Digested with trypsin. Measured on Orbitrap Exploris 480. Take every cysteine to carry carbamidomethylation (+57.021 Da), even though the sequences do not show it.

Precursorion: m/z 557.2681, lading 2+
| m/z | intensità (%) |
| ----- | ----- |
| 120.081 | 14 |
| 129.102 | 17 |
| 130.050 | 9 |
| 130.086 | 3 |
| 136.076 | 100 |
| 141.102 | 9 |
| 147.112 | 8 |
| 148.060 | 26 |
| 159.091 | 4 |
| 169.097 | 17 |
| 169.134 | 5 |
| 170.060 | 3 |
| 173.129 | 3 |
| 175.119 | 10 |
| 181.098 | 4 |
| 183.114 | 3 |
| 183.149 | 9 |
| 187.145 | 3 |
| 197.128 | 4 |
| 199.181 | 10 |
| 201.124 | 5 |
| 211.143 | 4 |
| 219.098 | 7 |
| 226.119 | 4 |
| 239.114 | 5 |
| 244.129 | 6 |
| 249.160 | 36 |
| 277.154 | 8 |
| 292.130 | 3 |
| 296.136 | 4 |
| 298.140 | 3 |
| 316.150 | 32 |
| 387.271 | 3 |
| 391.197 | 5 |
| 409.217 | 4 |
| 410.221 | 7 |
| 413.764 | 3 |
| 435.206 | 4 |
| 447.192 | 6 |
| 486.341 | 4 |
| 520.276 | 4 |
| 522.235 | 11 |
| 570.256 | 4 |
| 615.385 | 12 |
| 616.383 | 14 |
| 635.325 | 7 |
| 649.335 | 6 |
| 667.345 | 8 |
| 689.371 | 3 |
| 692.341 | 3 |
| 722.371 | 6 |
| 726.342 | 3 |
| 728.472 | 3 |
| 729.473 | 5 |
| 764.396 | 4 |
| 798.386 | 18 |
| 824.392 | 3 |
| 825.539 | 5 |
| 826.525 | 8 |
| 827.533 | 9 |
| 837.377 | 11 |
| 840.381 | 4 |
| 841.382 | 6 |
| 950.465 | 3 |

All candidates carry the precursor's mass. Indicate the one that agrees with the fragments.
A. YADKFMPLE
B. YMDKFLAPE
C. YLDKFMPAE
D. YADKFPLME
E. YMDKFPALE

Chosen: C (YLDKFMPAE).

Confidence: 0.99
Fragment annotation:
m/z 120.08: imm(F)
m/z 130.05: y1-H2O
m/z 136.08: imm(Y)
m/z 141.10: internal-PA-CO
m/z 148.06: y1
m/z 169.10: internal-PA
m/z 219.10: y2
m/z 244.13: internal-DK
m/z 249.16: a2
m/z 277.15: b2
m/z 298.14: y3-H2O
m/z 316.15: y3
m/z 391.20: internal-DKF
m/z 447.19: y4
m/z 520.28: b4
m/z 522.24: internal-DKFM
m/z 649.34: b5-H2O
m/z 667.35: b5
m/z 798.39: b6
m/z 837.38: y7
m/z 950.47: y8